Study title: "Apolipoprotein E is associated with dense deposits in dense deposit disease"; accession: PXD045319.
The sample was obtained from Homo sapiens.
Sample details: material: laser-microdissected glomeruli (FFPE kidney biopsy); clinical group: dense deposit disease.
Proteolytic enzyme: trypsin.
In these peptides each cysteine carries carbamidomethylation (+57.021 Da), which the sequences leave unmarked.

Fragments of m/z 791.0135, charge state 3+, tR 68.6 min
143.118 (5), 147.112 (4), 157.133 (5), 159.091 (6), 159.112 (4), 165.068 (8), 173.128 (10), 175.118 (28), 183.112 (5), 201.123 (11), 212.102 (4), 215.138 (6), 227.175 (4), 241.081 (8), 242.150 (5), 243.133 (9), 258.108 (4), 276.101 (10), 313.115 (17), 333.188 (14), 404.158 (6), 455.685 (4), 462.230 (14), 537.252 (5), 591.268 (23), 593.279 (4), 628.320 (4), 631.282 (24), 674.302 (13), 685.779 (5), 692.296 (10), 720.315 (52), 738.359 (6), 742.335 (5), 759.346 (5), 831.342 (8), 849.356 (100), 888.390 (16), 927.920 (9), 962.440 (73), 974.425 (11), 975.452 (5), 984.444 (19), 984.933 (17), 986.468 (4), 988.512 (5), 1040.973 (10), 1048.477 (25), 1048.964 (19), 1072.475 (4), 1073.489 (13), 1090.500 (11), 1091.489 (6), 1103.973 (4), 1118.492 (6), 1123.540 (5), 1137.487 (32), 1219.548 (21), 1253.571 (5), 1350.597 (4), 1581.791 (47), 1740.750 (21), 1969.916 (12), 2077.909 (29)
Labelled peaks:
- 175.118: y1
- 212.102: b2-CH4SO
- 215.138: int. EL-CO
- 242.150: int. IQ
- 243.133: int. EL
- 258.108: int. QE
- 276.101: b2
- 333.188: y3
- 404.158: b3
- 462.230: y4
- 591.268: y5
- 631.282: b5
- 685.779: y11++
- 720.315: y6
- 742.335: y12++
- 759.346: b6
- 831.342: y7-H2O
- 849.356: y7
- 888.390: b7
- 962.440: y8
- 984.444: y16++
- 1048.477: y17++
- 1090.500: y9
- 1219.548: y10
- 1740.750: y14
- 2077.909: y17-H2O
Call: M[Oxidation]QQNIQELEEQLEEEESAR and a sodium ion in place of a proton (+21.982 Da), position not fixed by the fragments
Confidence: 0.90
From protein: Myosin-9 (MYH9, P35579); Species: Homo sapiens; Measured neutral mass: 2370.019 Da